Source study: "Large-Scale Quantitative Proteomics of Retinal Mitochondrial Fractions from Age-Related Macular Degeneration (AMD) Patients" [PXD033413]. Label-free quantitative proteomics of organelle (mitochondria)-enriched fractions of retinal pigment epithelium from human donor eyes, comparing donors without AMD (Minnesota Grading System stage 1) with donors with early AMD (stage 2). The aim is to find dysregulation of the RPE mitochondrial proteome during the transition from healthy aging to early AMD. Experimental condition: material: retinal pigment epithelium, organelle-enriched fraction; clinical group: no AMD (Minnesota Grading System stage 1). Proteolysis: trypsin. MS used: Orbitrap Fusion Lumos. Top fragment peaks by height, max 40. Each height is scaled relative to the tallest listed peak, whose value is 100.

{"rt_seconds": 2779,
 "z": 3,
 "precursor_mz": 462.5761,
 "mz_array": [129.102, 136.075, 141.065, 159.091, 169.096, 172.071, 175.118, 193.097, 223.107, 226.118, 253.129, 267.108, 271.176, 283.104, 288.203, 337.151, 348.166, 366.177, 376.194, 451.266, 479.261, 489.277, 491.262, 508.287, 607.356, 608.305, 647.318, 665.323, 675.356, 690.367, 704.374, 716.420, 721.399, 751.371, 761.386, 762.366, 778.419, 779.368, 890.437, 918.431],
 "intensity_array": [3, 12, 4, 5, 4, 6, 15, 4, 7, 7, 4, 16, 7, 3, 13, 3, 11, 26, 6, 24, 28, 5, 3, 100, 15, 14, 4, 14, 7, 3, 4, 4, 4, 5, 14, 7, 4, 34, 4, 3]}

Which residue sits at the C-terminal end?
That is arginine (R).

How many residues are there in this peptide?
12 amino acid residues.

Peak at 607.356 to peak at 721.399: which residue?
Observed difference: 114.043. Matching residue: asparagine (N). Residue mass: 114.043.

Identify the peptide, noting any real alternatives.
HEVLEGNVGYLR - 0.99

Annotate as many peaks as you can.
* 508.29 = y4
* 779.37 = b7
* 479.26 = b4
* 366.18 = b3
* 451.27 = y3
* 267.11 = b2
* 175.12 = y1
* 607.36 = y5
* 608.31 = b5
* 761.39 = y7-NH3
* 665.32 = b6
* 288.20 = y2
* 136.08 = imm Y
* 348.17 = b3-H2O
* 271.18 = y2-NH3
* 172.07 = internal-GN
* 751.37 = a7
* 704.37 = y6-NH3
* 778.42 = y7
* 647.32 = b6-H2O
* 721.40 = y6
* 890.44 = y8-NH3
* 491.26 = y4-NH3
* 918.43 = b9-NH3